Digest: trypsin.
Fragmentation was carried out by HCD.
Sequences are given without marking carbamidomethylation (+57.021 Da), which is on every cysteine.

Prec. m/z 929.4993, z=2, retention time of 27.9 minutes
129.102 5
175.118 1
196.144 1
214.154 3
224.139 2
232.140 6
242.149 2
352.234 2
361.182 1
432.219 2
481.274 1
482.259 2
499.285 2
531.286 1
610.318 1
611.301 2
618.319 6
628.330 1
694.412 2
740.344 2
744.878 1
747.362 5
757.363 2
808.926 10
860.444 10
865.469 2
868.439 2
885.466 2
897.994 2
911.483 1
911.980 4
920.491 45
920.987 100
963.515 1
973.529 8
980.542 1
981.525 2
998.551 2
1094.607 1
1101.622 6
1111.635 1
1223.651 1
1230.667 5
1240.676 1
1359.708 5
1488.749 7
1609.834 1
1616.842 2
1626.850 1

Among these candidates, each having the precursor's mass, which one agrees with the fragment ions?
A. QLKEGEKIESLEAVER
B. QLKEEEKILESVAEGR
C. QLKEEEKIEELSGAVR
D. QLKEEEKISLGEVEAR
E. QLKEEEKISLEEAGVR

(B)
Matched b and y ions stand at 9 for A, 26 for B, 17 for C, 17 for D and 18 for E.

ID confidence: high
Identified fragments:
175.118,y1
214.154,a2
224.139,b2-H2O
232.140,y2
242.149,b2
352.234,b3-H2O
361.182,y3
432.219,y4
481.274,b4-H2O
482.259,b4-NH3
499.285,b4
531.286,y5
610.318,b5-H2O
611.301,b5-NH3
618.319,y6
628.330,b5
740.344,b6-NH3
744.878,y13++
747.362,y7
757.363,b6
808.926,y14++
860.444,y8
865.469,y15++
868.439,b7-NH3
885.466,b7
920.491,p-H2O++
920.987,p-NH3++
973.529,y9
980.542,b8-H2O
981.525,b8-NH3
998.551,b8
1094.607,b9-NH3
1101.622,y10
1111.635,b9
1223.651,b10-NH3
1230.667,y11
1240.676,b10
1359.708,y12
1488.749,y13
1609.834,b14-NH3
1616.842,y14
1626.850,b14